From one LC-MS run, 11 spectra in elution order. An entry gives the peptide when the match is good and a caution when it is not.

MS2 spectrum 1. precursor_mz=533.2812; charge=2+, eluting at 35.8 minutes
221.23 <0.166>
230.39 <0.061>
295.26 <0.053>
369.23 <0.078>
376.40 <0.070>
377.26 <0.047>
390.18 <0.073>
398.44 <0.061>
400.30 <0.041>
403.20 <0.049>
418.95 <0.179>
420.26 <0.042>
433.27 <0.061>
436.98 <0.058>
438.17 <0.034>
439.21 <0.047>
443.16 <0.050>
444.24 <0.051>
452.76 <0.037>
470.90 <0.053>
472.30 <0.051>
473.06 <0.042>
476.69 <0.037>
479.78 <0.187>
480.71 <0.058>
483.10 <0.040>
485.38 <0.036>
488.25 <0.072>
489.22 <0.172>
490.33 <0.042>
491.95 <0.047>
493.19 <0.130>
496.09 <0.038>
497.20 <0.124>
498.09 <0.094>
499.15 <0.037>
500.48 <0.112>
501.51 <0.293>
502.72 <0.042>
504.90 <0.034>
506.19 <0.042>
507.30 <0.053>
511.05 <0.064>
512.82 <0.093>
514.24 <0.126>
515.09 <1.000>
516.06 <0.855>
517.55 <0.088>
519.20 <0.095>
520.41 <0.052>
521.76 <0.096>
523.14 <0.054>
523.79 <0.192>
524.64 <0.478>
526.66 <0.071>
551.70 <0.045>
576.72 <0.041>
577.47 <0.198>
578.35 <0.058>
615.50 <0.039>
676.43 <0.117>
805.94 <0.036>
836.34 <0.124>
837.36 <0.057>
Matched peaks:
| m/z | ion |
|---|---|
| 376.40 | y1 |
| 390.18 | b3 |
| 418.95 | y6++ |
| 433.27 | y2 |
| 489.22 | b4 |
| 490.33 | b4 M+1 |
| 524.64 | precursor-H2O++ |
| 577.47 | y4 |
| 578.35 | y4 M+1 |
| 676.43 | y5 |
| 836.34 | y6 |
| 837.36 | y6 M+1 |
Potential peptides:
* TQC(+57.02)VGSGK(+229.16) (99%)
Modified residues: carbamidomethylation on C3 and a TMT 6/10/11-plex tag on K8 | Matched intensity: 23% | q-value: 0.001 | Species: Mus musculus

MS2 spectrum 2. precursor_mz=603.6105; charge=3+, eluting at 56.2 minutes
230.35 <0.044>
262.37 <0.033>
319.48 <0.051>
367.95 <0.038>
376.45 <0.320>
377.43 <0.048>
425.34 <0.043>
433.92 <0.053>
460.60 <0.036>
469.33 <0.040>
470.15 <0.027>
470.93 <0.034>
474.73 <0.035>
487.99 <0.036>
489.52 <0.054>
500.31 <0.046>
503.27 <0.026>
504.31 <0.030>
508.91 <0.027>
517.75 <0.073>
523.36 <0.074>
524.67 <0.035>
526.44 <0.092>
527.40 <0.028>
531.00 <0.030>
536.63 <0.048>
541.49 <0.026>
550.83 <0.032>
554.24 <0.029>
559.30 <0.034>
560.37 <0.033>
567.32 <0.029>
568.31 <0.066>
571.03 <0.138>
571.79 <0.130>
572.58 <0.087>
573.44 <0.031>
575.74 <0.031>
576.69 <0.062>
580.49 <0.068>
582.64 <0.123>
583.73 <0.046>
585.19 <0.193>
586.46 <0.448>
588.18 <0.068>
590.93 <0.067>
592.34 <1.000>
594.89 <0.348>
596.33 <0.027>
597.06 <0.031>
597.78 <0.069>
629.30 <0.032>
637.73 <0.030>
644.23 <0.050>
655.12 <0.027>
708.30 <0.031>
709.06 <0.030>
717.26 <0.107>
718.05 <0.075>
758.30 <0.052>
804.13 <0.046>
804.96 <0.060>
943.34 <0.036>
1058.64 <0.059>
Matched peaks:
| m/z | ion |
|---|---|
| 376.45 | y1 |
| 377.43 | y1 M+1 |
| 500.31 | b5 |
| 523.36 | y2 |
| 526.44 | y7++ |
| 586.46 | b11++ |
| 590.93 | y8++ |
| 629.30 | b6 |
| 717.26 | b13++ |
| 758.30 | b7 |
| 1058.64 | b10 |
Potential peptides:
* LAADEEENADNNM(+15.99)K(+229.16) (99%)
Modified residues: oxidation on M13 and a TMT 6/10/11-plex tag on K14 | Matched intensity: 26% | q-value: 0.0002 | Species: Mus musculus

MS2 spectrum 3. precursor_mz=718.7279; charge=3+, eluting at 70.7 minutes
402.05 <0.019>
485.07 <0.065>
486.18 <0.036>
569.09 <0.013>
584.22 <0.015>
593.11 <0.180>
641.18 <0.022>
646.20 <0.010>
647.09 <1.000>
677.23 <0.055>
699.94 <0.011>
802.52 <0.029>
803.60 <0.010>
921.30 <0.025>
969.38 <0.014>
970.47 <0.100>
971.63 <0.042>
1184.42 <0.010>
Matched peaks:
| m/z | ion |
|---|---|
| 593.11 | b9++ |
| 647.09 | y14+++ |
| 677.23 | b11++ |
| 802.52 | y5 |
| 803.60 | y5 M+1 |
| 921.30 | y13++ |
| 970.47 | y7 |
| 971.63 | y7 M+1 |
| 1184.42 | b9 |
Potential peptides:
* SEPPESEAK(+229.16)PAPTEVK(+229.16) (90%)
Modified residues: a TMT 6/10/11-plex tag on K9 and a TMT 6/10/11-plex tag on K16 | Matched intensity: 88% | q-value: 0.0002 | Species: Mus musculus

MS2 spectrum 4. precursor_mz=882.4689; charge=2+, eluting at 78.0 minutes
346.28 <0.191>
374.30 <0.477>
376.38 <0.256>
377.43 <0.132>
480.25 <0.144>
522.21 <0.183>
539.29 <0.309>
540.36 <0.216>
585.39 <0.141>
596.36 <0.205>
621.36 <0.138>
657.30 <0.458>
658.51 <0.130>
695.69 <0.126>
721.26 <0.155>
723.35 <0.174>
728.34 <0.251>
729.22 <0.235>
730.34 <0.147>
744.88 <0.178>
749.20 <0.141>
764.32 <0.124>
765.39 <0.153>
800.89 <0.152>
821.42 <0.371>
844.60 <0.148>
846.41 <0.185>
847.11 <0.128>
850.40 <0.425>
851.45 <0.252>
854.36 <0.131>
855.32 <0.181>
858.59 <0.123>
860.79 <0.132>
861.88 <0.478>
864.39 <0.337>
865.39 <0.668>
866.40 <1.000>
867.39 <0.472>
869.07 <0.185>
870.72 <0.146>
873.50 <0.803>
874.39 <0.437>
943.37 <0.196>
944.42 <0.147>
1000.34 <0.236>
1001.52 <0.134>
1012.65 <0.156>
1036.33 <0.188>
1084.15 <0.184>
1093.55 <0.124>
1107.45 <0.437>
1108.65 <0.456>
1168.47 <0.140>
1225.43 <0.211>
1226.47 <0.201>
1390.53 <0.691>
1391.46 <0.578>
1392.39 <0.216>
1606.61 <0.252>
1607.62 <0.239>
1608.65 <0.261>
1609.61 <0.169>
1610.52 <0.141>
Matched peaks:
| m/z | ion |
|---|---|
| 346.28 | a2 |
| 374.30 | b2 |
| 522.21 | y5-NH3 |
| 539.29 | y5 |
| 596.36 | y6 |
| 657.30 | b5 |
| 728.34 | b6 |
| 764.32 | y8 |
| 821.42 | y9 |
| 854.36 | b8-H2O |
| 873.50 | precursor-H2O++ |
| 943.37 | b9 |
| 944.42 | b9 M+1 |
| 1000.34 | b10 |
| 1001.52 | b10 M+1 |
| 1036.33 | y12 |
| 1107.45 | y13 |
| 1168.47 | b12 |
| 1225.43 | b13 |
| 1226.47 | b13 M+1 |
| 1390.53 | y16 |
| 1391.46 | y16 M+1 |
Potential peptides:
* (+229.16)-GSPGEAGSAGPAGPPGLR (55%)

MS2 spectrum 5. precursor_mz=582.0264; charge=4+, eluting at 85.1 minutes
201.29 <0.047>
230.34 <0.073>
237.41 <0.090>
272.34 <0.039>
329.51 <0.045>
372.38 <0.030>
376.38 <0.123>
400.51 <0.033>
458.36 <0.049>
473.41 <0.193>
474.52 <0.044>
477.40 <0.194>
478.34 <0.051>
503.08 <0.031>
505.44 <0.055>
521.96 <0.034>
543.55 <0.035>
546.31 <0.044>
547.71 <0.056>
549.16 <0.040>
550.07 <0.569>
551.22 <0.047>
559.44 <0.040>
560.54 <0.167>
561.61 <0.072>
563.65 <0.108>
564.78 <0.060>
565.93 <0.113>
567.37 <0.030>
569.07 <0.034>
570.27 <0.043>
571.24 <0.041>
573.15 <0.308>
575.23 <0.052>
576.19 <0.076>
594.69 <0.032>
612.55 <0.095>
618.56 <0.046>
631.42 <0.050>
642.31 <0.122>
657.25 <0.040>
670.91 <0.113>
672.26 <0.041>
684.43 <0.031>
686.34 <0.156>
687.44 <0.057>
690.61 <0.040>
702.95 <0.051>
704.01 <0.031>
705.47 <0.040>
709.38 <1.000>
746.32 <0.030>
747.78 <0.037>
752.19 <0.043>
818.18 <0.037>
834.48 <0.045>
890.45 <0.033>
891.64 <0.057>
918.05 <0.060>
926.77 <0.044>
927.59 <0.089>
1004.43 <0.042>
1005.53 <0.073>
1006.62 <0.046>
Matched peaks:
| m/z | ion |
|---|---|
| 237.41 | y2++ |
| 376.38 | y1 |
| 473.41 | y2 |
| 474.52 | y2 M+1 |
| 565.93 | b10-H2O++ or b14+++ |
| 612.55 | b16-H2O+++ |
| 631.42 | y4 |
| 670.91 | y15+++ |
| 709.38 | y16+++ |
| 1005.53 | y15++ |
Potential peptides:
* AEDSGEYHC(+57.02)VYHFVSAPK(+229.16) (55%)

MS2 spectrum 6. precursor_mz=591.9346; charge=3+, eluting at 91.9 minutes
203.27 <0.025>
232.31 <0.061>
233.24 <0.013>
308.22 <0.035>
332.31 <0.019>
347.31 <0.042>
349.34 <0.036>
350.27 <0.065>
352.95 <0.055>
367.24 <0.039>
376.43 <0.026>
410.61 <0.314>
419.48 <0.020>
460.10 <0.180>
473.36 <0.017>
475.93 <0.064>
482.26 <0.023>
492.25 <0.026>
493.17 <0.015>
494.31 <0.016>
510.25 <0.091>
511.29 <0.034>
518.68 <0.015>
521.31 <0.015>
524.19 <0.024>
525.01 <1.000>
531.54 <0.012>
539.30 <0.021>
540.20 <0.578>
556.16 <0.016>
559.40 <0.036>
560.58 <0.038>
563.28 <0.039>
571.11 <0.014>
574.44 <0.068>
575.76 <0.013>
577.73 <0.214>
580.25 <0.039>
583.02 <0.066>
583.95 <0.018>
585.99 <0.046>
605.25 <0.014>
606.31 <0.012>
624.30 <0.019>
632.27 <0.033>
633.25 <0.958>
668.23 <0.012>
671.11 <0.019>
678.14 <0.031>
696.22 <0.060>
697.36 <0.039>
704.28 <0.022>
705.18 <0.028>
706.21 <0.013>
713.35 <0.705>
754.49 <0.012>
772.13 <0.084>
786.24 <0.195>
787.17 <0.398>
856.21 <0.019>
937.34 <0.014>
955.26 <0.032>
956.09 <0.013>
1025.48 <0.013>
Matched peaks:
| m/z | ion |
|---|---|
| 203.27 | b2 |
| 232.31 | y2 |
| 347.31 | y3 |
| 350.27 | b3 |
| 352.95 | y4++ |
| 410.61 | y5++ |
| 460.10 | y6++ |
| 482.26 | a4 |
| 492.25 | b4-H2O |
| 510.25 | b4 |
| 511.29 | b4 M+1 |
| 525.01 | y10+++ |
| 540.20 | y7++ |
| 633.25 | y8++ |
| 696.22 | b5 |
| 772.13 | b10++ |
| 786.24 | y10++ |
Potential peptides:
* SDFC(+57.02)WC(+57.02)VDK(+229.16)DGR (99%)
Modified residues: carbamidomethylation on C4, carbamidomethylation on C6 and a TMT 6/10/11-plex tag on K9 | Matched intensity: 61% | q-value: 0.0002

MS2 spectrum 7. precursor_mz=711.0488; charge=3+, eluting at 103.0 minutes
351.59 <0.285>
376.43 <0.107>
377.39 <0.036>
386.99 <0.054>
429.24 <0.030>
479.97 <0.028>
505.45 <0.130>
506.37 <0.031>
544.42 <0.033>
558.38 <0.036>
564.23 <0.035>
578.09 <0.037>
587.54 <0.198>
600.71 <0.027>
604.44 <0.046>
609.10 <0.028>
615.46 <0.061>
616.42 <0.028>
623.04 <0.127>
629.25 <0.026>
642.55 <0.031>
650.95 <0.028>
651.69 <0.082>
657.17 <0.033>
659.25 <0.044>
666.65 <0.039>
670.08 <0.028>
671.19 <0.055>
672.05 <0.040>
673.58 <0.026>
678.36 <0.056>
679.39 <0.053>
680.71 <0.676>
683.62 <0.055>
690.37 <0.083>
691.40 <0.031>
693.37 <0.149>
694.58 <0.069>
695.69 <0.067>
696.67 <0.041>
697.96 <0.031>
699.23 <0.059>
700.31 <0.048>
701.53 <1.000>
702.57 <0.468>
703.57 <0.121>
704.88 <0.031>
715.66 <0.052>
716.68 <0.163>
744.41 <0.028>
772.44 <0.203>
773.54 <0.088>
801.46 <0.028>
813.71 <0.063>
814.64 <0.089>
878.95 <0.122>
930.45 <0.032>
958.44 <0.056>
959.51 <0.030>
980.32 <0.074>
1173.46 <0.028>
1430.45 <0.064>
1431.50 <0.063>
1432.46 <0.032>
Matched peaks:
| m/z | ion |
|---|---|
| 351.59 | y4++ |
| 376.43 | y1 |
| 377.39 | y1 M+1 |
| 505.45 | y2 |
| 506.37 | y2 M+1 |
| 587.54 | b8++ |
| 604.44 | y3 |
| 609.10 | y8++ |
| 680.71 | b9++ |
| 701.53 | y4 |
| 702.57 | y4 M+1 |
| 772.44 | y5 |
| 773.54 | y5 M+1 |
Potential peptides:
* K(+229.16)GEELEEEWAPVEK(+229.16) (90%)
* (+229.16)-KGEELEEEWAPVEK(+229.16) (5%)
Modified residues: a TMT 6/10/11-plex tag on K1 and a TMT 6/10/11-plex tag on K14 | Matched intensity: 55% | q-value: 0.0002 | Species: Mus musculus

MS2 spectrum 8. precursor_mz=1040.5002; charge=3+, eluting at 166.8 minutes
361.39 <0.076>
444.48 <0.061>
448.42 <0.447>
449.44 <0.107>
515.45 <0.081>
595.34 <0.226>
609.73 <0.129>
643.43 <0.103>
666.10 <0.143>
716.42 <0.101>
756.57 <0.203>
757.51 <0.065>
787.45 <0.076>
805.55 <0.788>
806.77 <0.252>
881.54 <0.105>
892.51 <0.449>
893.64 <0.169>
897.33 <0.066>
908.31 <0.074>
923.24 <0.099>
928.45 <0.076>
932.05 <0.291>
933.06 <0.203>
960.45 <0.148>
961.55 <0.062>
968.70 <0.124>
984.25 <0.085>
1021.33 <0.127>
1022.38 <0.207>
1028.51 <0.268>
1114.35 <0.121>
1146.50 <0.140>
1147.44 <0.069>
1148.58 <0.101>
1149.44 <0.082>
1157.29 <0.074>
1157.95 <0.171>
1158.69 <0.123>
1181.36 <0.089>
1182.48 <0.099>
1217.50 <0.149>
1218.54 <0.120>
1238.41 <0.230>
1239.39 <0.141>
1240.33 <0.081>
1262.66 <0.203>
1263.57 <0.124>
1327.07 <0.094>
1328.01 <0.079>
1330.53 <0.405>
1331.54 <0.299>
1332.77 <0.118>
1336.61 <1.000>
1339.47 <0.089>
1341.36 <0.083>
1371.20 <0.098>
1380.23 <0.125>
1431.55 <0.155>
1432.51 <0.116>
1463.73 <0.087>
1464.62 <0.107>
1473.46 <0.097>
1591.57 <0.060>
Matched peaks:
| m/z | ion |
|---|---|
| 448.42 | y3 |
| 449.44 | y3 M+1 |
| 595.34 | y4 |
| 643.43 | b4 |
| 756.57 | b5 |
| 757.51 | b5 M+1 |
| 805.55 | y6 |
| 881.54 | b15-H2O++ |
| 892.51 | y7 |
| 893.64 | y7 M+1 |
| 928.45 | b7 |
| 932.05 | b16-H2O++ |
| 960.45 | b17-H2O++ |
| 1021.33 | y8 |
| 1114.35 | b19++ |
| 1146.50 | b9 |
| 1147.44 | b9 M+1 |
| 1148.58 | b20-H2O++ |
| 1157.95 | b20++ |
| 1181.36 | y9 |
| 1182.48 | y21++ |
| 1217.50 | b10 |
| 1218.54 | b10 M+1 |
| 1238.41 | y10 or y22++ |
| 1262.66 | b22++ |
| 1327.07 | b23-H2O++ |
| 1330.53 | b11 |
| 1331.54 | b11 M+1 |
| 1336.61 | b23++ |
| 1339.47 | y11 |
| 1431.55 | b12 |
| 1432.51 | b12 M+1 |
| 1463.73 | b25-H2O++ |
| 1591.57 | b13 |
Potential peptides:
* (+229.16)-TIAQIGDSMALTC(+57.02)STTGC(+57.02)ESPLFSWR with an M+1 precursor (99%)
Modified residues: a TMT 6/10/11-plex tag on the N-terminus, carbamidomethylation on C13 and carbamidomethylation on C18 | Matched intensity: 67% | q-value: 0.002

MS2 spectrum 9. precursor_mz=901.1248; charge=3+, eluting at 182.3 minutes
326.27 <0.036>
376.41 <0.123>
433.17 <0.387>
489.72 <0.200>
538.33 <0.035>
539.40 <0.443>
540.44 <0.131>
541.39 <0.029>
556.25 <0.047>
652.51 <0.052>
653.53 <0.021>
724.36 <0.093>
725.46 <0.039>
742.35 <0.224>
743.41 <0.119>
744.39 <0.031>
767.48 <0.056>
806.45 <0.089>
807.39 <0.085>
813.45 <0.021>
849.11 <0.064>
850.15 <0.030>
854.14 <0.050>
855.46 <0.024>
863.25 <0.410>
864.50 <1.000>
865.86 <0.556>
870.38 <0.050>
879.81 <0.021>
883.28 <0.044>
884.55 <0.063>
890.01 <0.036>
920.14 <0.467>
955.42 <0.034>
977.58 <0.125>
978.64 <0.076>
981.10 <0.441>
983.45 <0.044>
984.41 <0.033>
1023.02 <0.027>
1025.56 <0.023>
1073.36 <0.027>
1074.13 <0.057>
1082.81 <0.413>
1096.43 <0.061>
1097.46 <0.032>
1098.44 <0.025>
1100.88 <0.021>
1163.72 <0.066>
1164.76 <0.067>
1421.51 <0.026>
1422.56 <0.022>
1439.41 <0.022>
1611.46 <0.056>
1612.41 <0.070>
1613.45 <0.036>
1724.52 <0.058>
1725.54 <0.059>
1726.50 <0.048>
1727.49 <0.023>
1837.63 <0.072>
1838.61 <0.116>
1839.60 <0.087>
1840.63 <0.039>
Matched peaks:
| m/z | ion |
|---|---|
| 376.41 | y1 |
| 433.17 | y5++ |
| 489.72 | y6++ |
| 538.33 | b5-H2O |
| 539.40 | y2 |
| 540.44 | y2 M+1 |
| 556.25 | b5 |
| 652.51 | y3 |
| 653.53 | y3 M+1 |
| 724.36 | b6-H2O |
| 725.46 | b6-H2O M+1 |
| 742.35 | b6 |
| 743.41 | b6 M+1 |
| 767.48 | y4 |
| 806.45 | b15++ |
| 863.25 | b16++ |
| 864.50 | y5 |
| 955.42 | a9 |
| 977.58 | y6 |
| 978.64 | y6 M+1 |
| 983.45 | b9 |
| 984.41 | b9 M+1 |
| 1025.56 | b19++ |
| 1163.72 | b21++ |
Potential peptides:
* SGTYFWPGSDVEIDGILPDIYK(+229.16) (99%)
Modified residues: a TMT 6/10/11-plex tag on K22 | Matched intensity: 52% | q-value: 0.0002 | Species: Mus musculus

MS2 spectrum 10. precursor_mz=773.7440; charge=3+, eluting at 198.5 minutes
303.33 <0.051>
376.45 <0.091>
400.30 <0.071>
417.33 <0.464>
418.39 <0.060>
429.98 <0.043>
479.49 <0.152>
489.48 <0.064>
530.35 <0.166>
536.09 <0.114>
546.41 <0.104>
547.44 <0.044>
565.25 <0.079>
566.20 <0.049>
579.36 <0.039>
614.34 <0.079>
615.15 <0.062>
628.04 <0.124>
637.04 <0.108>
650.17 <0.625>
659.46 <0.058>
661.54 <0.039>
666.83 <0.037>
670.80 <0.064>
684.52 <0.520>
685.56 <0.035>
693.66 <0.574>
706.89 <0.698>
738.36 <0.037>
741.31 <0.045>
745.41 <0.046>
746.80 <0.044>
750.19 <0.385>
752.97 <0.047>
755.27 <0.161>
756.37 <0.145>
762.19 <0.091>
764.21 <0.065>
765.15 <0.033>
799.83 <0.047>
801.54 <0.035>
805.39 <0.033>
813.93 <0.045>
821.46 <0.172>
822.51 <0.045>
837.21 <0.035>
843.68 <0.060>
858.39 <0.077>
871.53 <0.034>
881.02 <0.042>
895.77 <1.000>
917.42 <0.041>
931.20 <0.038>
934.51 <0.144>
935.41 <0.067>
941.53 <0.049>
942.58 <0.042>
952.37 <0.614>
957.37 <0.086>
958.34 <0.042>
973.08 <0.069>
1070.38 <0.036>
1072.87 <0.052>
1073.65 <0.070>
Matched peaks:
| m/z | ion |
|---|---|
| 303.33 | y2 |
| 417.33 | y3 |
| 418.39 | y3 M+1 |
| 479.49 | b7++ |
| 530.35 | y4 |
| 536.09 | b8++ |
| 546.41 | a3 |
| 614.34 | b4-NH3 |
| 628.04 | b10-H2O++ |
| 637.04 | b10++ |
| 684.52 | b11-H2O++ |
| 693.66 | b11++ |
| 745.41 | b5 |
| 750.19 | b12++ |
| 821.46 | y6 |
| 822.51 | y6 M+1 |
| 858.39 | b6 |
| 895.77 | b14++ |
| 931.20 | y16++ |
| 934.51 | y7 |
| 935.41 | y7 M+1 |
| 952.37 | b15++ |
| 957.37 | b7 |
| 958.34 | b7 M+1 |
Potential peptides:
* (+229.16)-N(+0.98)NDGNLVIDSLLQYINQR (45%)
* (+229.16)-NN(+0.98)DGNLVIDSLLQYINQR (30%)
* (+229.16)-NNDGN(+0.98)LVIDSLLQYINQR (20%)
Species: Mus musculus

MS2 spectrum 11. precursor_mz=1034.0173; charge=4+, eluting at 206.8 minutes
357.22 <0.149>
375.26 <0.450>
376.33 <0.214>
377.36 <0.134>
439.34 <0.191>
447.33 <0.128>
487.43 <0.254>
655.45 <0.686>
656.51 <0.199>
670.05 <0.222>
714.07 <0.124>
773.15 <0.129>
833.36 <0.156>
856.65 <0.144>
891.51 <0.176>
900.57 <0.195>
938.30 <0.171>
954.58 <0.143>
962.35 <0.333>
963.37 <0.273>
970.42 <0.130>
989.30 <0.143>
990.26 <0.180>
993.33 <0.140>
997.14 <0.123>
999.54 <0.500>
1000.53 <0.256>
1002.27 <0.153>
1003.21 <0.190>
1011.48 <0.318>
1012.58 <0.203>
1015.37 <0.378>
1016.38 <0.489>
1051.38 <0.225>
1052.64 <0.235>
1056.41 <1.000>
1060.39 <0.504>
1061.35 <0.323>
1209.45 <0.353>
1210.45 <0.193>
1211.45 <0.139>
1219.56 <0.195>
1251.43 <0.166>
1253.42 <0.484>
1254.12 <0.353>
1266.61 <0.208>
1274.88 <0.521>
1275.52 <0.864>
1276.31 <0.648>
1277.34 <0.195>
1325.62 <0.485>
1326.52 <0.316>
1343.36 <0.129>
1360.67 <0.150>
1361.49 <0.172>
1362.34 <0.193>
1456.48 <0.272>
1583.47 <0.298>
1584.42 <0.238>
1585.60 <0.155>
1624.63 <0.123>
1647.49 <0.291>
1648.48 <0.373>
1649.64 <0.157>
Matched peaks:
| m/z | ion |
|---|---|
| 357.22 | y4-H2O or b2-NH3 |
| 375.26 | y4 |
| 487.43 | b3 |
| 655.45 | b5 |
| 656.51 | b5 M+1 |
| 670.05 | b11++ |
| 1060.39 | y11 |
| 1061.35 | y11 M+1 |
| 1275.52 | b24++ |
| 1583.47 | y16 |
| 1584.42 | y16 M+1 |
Potential peptides:
* (+229.16)-SGLPAPWLSLSGDDSGDLLPGGNLPPEAEPQGANAFPATS with an M+1 precursor (60%)

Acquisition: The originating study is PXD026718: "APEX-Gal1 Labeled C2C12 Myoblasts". Sample from Mus musculus. Lysate methanol-precipitated, dissolved in urea, reduced with TCEP, alkylated with iodoacetamide, biotinylated proteins enriched on streptavidin beads, trypsin digested, TMT labeled and pooled; EASY PepMap RSLC C18 nanoLC on Orbitrap Fusion Tribrid. Digestion enzyme: trypsin. Fragmentation was carried out by CID, with Orbitrap Fusion as the instrument. Fragment tolerance: 0.5 m/z.